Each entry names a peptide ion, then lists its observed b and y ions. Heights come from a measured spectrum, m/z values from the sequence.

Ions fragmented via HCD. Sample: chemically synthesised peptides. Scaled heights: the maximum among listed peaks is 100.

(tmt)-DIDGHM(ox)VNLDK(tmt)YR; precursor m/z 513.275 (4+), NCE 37
{175.119, 14%} (y1+)
{338.182, 2%} (y2+)
{345.197, 19%} (b1+)
{348.224, 43%} (y3++)
{384.198, 44%} (b5++)
{405.737, 4%} (y4++)
{457.716, 11%} (b6++)
{458.281, 10%} (b2+)
{462.279, 9%} (y5++)
{474.257, 2%} (y9+++)
{493.264, 9%} (y10+++)
{507.250, 2%} (b7++)
{519.301, 34%} (y6++)
{564.271, 2%} (b8++)
{568.835, 66%} (y7++)
{573.308, 64%} (b3+)
{630.330, 100%} (b4+)
{642.353, 19%} (y8++)
{695.440, 1%} (y3+)
{739.393, 4%} (y10++)
{767.389, 8%} (b5+)
{810.467, 2%} (y4+)
{923.551, 1%} (y5+)
{1037.594, 2%} (y6+)

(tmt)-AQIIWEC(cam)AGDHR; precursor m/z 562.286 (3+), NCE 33
{156.593, 2%} (y2++)
{175.119, 11%} (y1+)
{242.617, 2%} (y4++)
{278.135, 4%} (y5++)
{301.207, 3%} (b1+)
{312.178, 76%} (y2+)
{358.151, 10%} (y6++)
{422.672, 4%} (y7++)
{427.205, 2%} (y3+)
{429.266, 48%} (b2+)
{484.226, 18%} (y4+)
{515.712, 9%} (y8++)
{542.350, 100%} (b3+)
{555.263, 22%} (y5+)
{655.434, 79%} (b4+)
{715.294, 38%} (y6+)
{841.513, 15%} (b5+)
{844.337, 25%} (y7+)
{970.556, 7%} (b6+)
{1030.416, 23%} (y8+)
{1143.500, 1%} (y9+)

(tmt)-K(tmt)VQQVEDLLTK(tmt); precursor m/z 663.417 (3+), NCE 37
{294.218, 5%} (b1++)
{343.752, 8%} (b2++)
{376.276, 28%} (y1+)
{407.781, 23%} (b3++)
{471.810, 49%} (b4++)
{477.323, 44%} (y2+)
{521.345, 21%} (b5++)
{585.866, 26%} (b6++)
{587.428, 5%} (b1+)
{590.407, 25%} (y3+)
{643.379, 100%} (b7++)
{699.922, 35%} (b8++)
{703.492, 23%} (y4+)
{756.464, 14%} (b9++)
{806.987, 4%} (b10++)
{814.555, 7%} (b3+)
{818.518, 15%} (y5+)
{942.614, 3%} (b4+)
{947.561, 17%} (y6+)
{1046.630, 7%} (y7+)
{1170.725, 6%} (b6+)
{1174.688, 2%} (y8+)
{1285.752, 5%} (b7+)

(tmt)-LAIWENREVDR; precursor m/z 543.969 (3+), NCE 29
{175.119, 69%} (y1+)
{290.146, 1%} (y2+)
{343.254, 3%} (b1+)
{389.214, 3%} (y3+)
{394.704, 49%} (y6++)
{414.291, 5%} (b2+)
{518.257, 3%} (y4+)
{527.375, 13%} (b3+)
{556.824, 3%} (b7++)
{621.346, 5%} (b8++)
{644.326, 4%} (y10++)
{670.880, 4%} (b9++)
{713.455, 5%} (b4+)
{728.393, 100%} (b10++)
{842.497, 13%} (b5+)

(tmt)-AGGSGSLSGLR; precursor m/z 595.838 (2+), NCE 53
{175.119, 100%} (y1+)
{288.203, 7%} (y2+)
{301.207, 29%} (b1+)
{345.224, 10%} (y3+)
{358.229, 16%} (b2+)
{415.250, 22%} (b3+)
{432.257, 8%} (y4+)
{502.282, 24%} (b4+)
{545.341, 3%} (y5+)
{559.304, 41%} (b5+)
{632.373, 2%} (y6+)
{646.336, 45%} (b6+)
{689.394, 3%} (y7+)
{759.420, 7%} (b7+)
{833.448, 1%} (y9+)
{846.452, 3%} (b8+)
{890.469, 2%} (y10+)
{903.473, 1%} (b9+)

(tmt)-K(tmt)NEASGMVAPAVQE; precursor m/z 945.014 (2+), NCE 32
{276.119, 14%} (y2+)
{375.187, 7%} (y3+)
{446.225, 1%} (y4+)
{543.277, 30%} (y5+)
{587.428, 6%} (b1+)
{588.826, 43%} (b7++)
{614.314, 6%} (y6+)
{638.360, 59%} (b8++)
{673.879, 100%} (b9++)
{701.471, 3%} (b2+)
{722.405, 7%} (b10++)
{757.924, 36%} (b11++)
{807.458, 11%} (b12++)
{830.514, 5%} (b3+)
{871.487, 5%} (b13++)
{901.551, 5%} (b4+)
{988.583, 4%} (b5+)
{1045.604, 6%} (b6+)
{1176.645, 21%} (b7+)
{1275.713, 28%} (b8+)
{1346.750, 39%} (b9+)
{1514.840, 3%} (b11+)
{1613.909, 3%} (b12+)

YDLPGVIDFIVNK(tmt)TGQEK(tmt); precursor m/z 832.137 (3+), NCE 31
{279.098, 35%} (b2+)
{376.276, 10%} (y1+)
{392.182, 8%} (b3+)
{489.234, 2%} (b4+)
{505.318, 4%} (y2+)
{546.256, 3%} (b5+)
{574.856, 9%} (y6++)
{631.877, 33%} (y7++)
{633.377, 4%} (y3+)
{645.324, 6%} (b6+)
{681.411, 45%} (y8++)
{690.398, 14%} (y4+)
{737.953, 32%} (y9++)
{758.408, 2%} (b7+)
{791.446, 16%} (y5+)
{811.488, 63%} (y10++)
{869.001, 81%} (y11++)
{925.543, 100%} (y12++)
{931.517, 1%} (b15++)
{975.077, 14%} (y13++)
{1003.588, 38%} (y14++)
{1052.114, 91%} (y15++)
{1108.656, 4%} (y16++)
{1148.704, 2%} (y6+)
{1166.170, 2%} (y17++)
{1262.747, 5%} (y7+)
{1361.815, 4%} (y8+)

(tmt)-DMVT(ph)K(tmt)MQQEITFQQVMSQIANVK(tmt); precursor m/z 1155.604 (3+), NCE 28
{345.197, 18%} (b1+)
{376.276, 100%} (y1+)
{475.344, 17%} (y2+)
{589.387, 42%} (y3+)
{660.424, 76%} (y4+)
{686.842, 15%} (b7++)
{773.508, 49%} (y5+)
{815.393, 28%} (b9++)
{871.935, 48%} (b10++)
{901.567, 14%} (y6+)
{922.459, 18%} (b11++)
{988.599, 50%} (y7+)
{1060.022, 33%} (b13++)
{1119.639, 89%} (y8+)
{1124.051, 92%} (b14++)
{1173.586, 68%} (b15++)
{1218.708, 40%} (y9+)
{1239.106, 26%} (b16++)
{1346.766, 18%} (y10+)
{1355.245, 37%} (y19++)
{1403.193, 26%} (b19++)
{1474.825, 23%} (y11+)
{1545.267, 18%} (b22++)
{1621.893, 16%} (y12+)
{1722.941, 14%} (y13+)

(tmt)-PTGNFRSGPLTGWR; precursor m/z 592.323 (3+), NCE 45
{175.119, 100%} (y1+)
{361.198, 7%} (y2+)
{365.206, 2%} (y6++)
{418.220, 19%} (y3+)
{428.271, 19%} (b2+)
{451.756, 8%} (b6++)
{485.292, 20%} (b3+)
{519.267, 25%} (y4+)
{523.783, 22%} (b8++)
{588.817, 2%} (y10++)
{599.335, 53%} (b4+)
{628.851, 4%} (b10++)
{632.352, 10%} (y5+)
{674.349, 5%} (y12++)
{679.375, 3%} (b11++)
{707.886, 3%} (b12++)
{729.404, 16%} (y6+)
{746.403, 14%} (b5+)
{786.426, 21%} (y7+)
{873.458, 27%} (y8+)

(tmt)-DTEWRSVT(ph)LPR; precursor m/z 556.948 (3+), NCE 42
{175.119, 76%} (y1+)
{272.172, 40%} (y2+)
{345.197, 39%} (b1+)
{385.256, 19%} (y3+)
{446.245, 31%} (b2+)
{459.238, 26%} (b5++)
{502.754, 14%} (b6++)
{552.288, 12%} (b7++)
{575.287, 100%} (b3+)
{752.370, 5%} (y6+)
{761.367, 8%} (b4+)

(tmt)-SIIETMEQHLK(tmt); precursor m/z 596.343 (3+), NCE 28
{313.713, 70%} (y3++)
{317.202, 3%} (b1+)
{376.276, 89%} (y1+)
{377.742, 22%} (y4++)
{430.286, 6%} (b2+)
{442.264, 14%} (y5++)
{489.360, 100%} (y2+)
{507.784, 7%} (y6++)
{543.370, 10%} (b3+)
{558.308, 21%} (y7++)
{622.829, 3%} (y8++)
{626.419, 67%} (y3+)
{649.834, 79%} (b9++)
{672.413, 27%} (b4+)
{679.371, 3%} (y9++)
{706.376, 35%} (b10++)
{735.913, 2%} (y10++)
{754.477, 11%} (y4+)
{773.461, 30%} (b5+)
{883.520, 5%} (y5+)
{904.501, 18%} (b6+)
{1033.544, 30%} (b7+)
{1161.602, 30%} (b8+)